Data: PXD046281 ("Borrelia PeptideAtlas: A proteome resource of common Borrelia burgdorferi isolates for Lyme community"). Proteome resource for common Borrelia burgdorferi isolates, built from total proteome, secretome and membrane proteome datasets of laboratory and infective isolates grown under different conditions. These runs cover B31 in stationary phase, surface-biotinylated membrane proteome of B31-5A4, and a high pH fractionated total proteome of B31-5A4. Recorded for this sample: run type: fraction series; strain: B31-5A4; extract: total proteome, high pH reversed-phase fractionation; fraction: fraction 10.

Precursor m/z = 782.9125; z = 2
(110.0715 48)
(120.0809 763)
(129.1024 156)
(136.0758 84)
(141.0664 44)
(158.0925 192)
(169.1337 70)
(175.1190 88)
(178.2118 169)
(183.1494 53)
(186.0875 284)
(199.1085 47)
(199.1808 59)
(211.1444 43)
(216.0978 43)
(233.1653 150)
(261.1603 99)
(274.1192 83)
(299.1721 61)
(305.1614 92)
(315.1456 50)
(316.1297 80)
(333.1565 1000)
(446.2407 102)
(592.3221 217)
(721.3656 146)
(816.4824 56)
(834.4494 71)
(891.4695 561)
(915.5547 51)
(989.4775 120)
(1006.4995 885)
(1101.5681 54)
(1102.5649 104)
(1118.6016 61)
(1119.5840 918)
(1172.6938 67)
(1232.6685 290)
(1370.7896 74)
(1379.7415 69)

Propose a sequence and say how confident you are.
- NAFILN[Deamidated]GIEGFNVR (0.99)

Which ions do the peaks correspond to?
120.0809 imm(F) | 158.0925 a2 | 175.1190 y1 | 186.0875 b2 | 233.1653 internal-FI-CO | 261.1603 internal-FI | 305.1614 a3 | 315.1456 b3-H2O | 316.1297 b3-NH3 | 333.1565 b3 | 446.2407 b4 | 592.3221 y5 | 721.3656 y6 | 834.4494 y7 | 891.4695 y8 | 989.4775 y9-NH3 | 1006.4995 y9 | 1101.5681 y10-H2O | 1102.5649 y10-NH3 | 1119.5840 y10 | 1232.6685 y11 | 1379.7415 y12